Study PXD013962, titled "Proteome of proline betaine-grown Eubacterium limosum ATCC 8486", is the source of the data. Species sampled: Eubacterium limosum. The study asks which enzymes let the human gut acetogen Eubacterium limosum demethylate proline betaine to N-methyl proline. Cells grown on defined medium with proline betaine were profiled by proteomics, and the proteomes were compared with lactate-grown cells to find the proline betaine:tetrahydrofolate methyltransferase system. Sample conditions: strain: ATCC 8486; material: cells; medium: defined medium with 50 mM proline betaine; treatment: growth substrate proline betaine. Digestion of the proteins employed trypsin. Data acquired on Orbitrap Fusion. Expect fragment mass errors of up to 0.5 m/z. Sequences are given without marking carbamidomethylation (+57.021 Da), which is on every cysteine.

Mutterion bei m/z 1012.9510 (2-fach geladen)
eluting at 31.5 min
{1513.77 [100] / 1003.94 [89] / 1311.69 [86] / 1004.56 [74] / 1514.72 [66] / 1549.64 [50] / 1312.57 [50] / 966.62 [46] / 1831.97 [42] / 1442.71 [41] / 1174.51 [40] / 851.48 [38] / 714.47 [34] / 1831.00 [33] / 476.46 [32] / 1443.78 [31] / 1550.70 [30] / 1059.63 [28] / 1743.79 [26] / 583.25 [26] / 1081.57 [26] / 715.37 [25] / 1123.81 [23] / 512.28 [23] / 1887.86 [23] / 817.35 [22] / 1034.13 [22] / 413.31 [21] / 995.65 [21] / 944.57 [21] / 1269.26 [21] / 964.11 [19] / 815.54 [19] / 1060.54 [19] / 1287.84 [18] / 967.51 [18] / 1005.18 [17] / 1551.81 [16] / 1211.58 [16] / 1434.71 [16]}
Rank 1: HGSMVAMTEDDLFDTVEK, almost certain, 99%
Mods: none
Elemental formula: C85H133N21O32S2
Precursor error: +0.4 ppm
Bonds covered: 14 of 17
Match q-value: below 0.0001
Measured neutral mass: 2023.887 Da
Assignments: 476.46 y4+; 851.48 y7+; 966.62 y8+; 1081.57 y9+; 1311.69 y11+; 1442.71 y12+; 1513.77 y13+; 1743.79 y15+; 1831.00 y16+; 1887.86 y17+; 413.31 b4+; 512.28 b5+; 583.25 b6+; 714.47 b7+; 815.54 b8+; 1059.63 b10+; 1174.51 b11+; 1287.84 b12+; 1434.71 b13+; 1549.64 b14+; 944.57 b9+ or y17++; 1003.94 prec-H2O++; 967.51 y8+ iso1; 1060.54 b10+ iso1; 1312.57 y11+ iso1; 1443.78 y12+ iso1; 1514.72 y13+ iso1; 1550.70 b14+ iso1; 1831.97 y16+ iso1